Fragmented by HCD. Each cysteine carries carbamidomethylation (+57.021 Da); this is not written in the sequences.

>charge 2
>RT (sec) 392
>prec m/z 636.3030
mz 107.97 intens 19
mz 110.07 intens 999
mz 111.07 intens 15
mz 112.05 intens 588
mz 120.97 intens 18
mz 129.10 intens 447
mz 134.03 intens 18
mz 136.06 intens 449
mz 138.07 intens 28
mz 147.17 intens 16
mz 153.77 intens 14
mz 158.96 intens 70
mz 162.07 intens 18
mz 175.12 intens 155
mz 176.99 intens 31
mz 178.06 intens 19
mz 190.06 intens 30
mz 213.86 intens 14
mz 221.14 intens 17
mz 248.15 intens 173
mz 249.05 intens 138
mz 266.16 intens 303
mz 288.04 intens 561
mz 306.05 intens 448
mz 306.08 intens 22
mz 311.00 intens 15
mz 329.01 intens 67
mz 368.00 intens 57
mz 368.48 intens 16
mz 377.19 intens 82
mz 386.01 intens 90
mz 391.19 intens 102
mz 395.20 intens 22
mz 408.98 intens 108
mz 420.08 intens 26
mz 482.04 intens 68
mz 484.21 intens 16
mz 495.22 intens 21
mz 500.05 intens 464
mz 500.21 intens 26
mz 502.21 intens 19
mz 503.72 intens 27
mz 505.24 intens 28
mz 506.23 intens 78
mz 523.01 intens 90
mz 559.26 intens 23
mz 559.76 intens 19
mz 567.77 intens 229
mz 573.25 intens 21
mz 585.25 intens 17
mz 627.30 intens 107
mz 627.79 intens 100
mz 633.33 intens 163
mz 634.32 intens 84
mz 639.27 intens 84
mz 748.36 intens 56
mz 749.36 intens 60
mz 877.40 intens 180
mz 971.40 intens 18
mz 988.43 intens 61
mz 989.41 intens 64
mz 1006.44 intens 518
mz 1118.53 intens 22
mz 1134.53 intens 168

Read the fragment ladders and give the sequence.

A neutral mass of 1270.591 Da follows from the precursor at m/z 636.3030 with charge 2+.

y ions read from the C-terminal end; the starting point is water plus a proton (19.018):
y1 175.12: +156.10 = R
y3 391.19: +216.07 = a gap (could be D + T, or E + S, in either order)
y4 505.24: +114.05 = N
y5 633.33: +128.09 = K
y6 748.36: +115.03 = D
y7 877.40: +129.04 = E
y8 1006.44: +129.04 = E
y9 1134.53: +128.09 = K
The whole peptide (MH+) lies 137.07 above the last y ion, matching H

The b series goes from the N-terminus, and its starting value is a proton (1.007):
b2 266.16: +265.15 = a gap (could be H + K, in either order)
b3 395.20: +129.04 = E
b5 639.27: +244.07 = a gap (could be D + E, or M(+15.99) + P, in either order)

That gives HKEEDKN(216.07 Da)R; these steps do not settle the rest.

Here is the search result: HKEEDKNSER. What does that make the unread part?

216.07 Da is SE, whose residues add up to 216.075.
The whole peptide comes to 1270.590 Da, against 1270.591 measured.

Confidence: near certain, 99%
Peak annotations: 110.07 = imm(H) | 175.12 = y1 | 248.15 = b2-H2O | 266.16 = b2 | 377.19 = b3-H2O | 391.19 = y3 | 395.20 = b3 | 502.21 = internal KEED | 503.72 = y8^2+ | 505.24 = y4 | 559.26 = y9-NH3^2+ | 567.77 = y9^2+ | 627.30 = precursor-H2O^2+ | 627.79 = precursor-NH3^2+ | 633.33 = y5 | 639.27 = b5 | 748.36 = y6 | 749.36 = b6-H2O | 877.40 = y7 | 988.43 = y8-H2O | 989.41 = y8-NH3 | 1006.44 = y8 | 1134.53 = y9